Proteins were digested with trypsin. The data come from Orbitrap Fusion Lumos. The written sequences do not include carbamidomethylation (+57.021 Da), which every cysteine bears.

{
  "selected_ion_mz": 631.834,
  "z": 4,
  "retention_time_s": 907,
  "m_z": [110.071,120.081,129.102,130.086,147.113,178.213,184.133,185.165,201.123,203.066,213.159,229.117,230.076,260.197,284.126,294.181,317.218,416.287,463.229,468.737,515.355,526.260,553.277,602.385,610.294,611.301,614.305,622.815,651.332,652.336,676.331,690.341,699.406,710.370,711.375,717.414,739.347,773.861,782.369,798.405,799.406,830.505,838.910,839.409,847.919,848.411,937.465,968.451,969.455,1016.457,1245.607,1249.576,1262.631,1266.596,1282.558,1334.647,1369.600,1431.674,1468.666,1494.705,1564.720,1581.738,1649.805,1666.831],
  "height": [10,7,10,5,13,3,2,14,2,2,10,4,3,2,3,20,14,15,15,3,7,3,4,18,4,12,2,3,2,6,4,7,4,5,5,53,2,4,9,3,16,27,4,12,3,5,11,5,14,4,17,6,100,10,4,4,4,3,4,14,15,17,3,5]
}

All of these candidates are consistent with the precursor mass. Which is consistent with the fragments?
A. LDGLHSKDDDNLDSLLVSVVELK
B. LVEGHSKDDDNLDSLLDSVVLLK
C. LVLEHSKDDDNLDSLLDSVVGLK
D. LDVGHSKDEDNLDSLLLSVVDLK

Answer C: LVLEHSKDDDNLDSLLDSVVGLK. b and y ions matched to peaks: 3 for A, 3 for B, 14 for C and 4 for D.

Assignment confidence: high
Peaks accounted for:
mz,ion
147.11,y1
260.20,y2
317.22,y3
416.29,y4
515.36,y5
602.39,y6
717.41,y7
830.51,y8
213.16,b2
1266.60,b11
690.34,b12++
1494.71,b13
1581.74,b14
847.92,b15++
129.10,y1-H2O
130.09,y1-NH3
699.41,y7-H2O
1249.58,b11-NH3
739.35,b13-NH3++
1564.72,b14-NH3
782.37,b14-H2O++
838.91,b15-H2O++
839.41,b15-NH3++
185.17,a2
201.12,int(SL)
203.07,int(DS)
229.12,int(LD)
230.08,int(DN)
110.07,H immonium